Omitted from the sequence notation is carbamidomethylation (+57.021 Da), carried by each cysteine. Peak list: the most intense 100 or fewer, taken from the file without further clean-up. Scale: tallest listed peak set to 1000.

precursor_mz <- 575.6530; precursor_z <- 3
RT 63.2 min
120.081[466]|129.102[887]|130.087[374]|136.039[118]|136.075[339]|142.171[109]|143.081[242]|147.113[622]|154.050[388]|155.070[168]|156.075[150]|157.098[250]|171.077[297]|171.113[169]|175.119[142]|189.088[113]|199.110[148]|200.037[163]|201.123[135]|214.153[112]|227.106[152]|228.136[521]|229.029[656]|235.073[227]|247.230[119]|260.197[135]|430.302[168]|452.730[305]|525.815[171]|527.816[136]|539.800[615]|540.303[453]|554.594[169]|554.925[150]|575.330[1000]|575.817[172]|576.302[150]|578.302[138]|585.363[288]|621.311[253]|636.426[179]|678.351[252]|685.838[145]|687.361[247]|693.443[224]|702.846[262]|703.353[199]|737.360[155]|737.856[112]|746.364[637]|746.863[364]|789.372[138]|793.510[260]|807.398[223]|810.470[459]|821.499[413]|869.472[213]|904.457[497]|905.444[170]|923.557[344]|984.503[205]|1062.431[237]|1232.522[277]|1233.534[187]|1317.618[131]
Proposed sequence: GIRPVLGQPEEVQFR
Reliability: 0.99
Modified residues: none | Elemental formula: C77H125N23O22 | Calculated monoisotopic mass: 1723.9370 Da | Precursor mass error: +0.1 ppm | Share of listed intensity explained: 17% | Bonds covered: 7 of 14 | Source protein: Leucine-rich repeat serine/threonine-protein kinase 1 (LRRK1, Q38SD2) | Measured neutral mass: 1723.937 Da | Residues the ladder does not order: G1-I2, R3-L6, E11-F14
Peaks accounted for: imm(F) (120.081); b2 (171.113); y1 (175.119); y7^2+ (452.730); b6 (636.426); y5 (678.351); b7 (693.443); a8 (793.510); y6 (807.398); b8 (821.499); y7 (904.457)

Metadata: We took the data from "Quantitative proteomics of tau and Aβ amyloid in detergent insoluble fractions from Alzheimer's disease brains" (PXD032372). The sample derives from Homo sapiens. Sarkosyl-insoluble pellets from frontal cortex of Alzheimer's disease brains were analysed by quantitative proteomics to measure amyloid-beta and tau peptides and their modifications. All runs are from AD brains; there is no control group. Recorded for this sample: material: frontal cortex; clinical group: Alzheimer's disease. The protease here was trypsin. Instrument: Orbitrap Eclipse; fragmentation: HCD.